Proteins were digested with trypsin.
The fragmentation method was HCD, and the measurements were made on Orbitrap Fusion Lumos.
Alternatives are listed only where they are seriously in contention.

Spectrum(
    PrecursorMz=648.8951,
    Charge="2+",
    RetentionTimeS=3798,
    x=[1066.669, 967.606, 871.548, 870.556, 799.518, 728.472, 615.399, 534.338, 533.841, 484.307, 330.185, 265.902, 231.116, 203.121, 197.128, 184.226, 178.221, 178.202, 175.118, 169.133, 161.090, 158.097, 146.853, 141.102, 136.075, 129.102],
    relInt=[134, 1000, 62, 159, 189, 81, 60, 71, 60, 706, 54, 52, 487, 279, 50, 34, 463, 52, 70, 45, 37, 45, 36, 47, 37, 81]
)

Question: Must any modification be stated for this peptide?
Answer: Yes. On the peptide: a diglycine remnant of ubiquitin on K8.

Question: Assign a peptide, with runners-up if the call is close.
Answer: {"MVVPAALK(gg)VVR": "99%"}

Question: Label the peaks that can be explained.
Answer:
y1	175.12
y4	615.40
y5	728.47
y6	799.52
y7	870.56
y8	967.61
y8++	484.31
y9	1066.67
y9++	533.84
b2	231.12
b3	330.19
a2	203.12
internal VP-CO	169.13
internal VP	197.13
y9++ isotope	534.34

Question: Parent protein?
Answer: Large ribosomal subunit protein uL13 (RPL13A, P40429), residues 118 to 128; the same sequence is also encoded elsewhere (other genes: 1).

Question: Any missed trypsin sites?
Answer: No missed cleavages.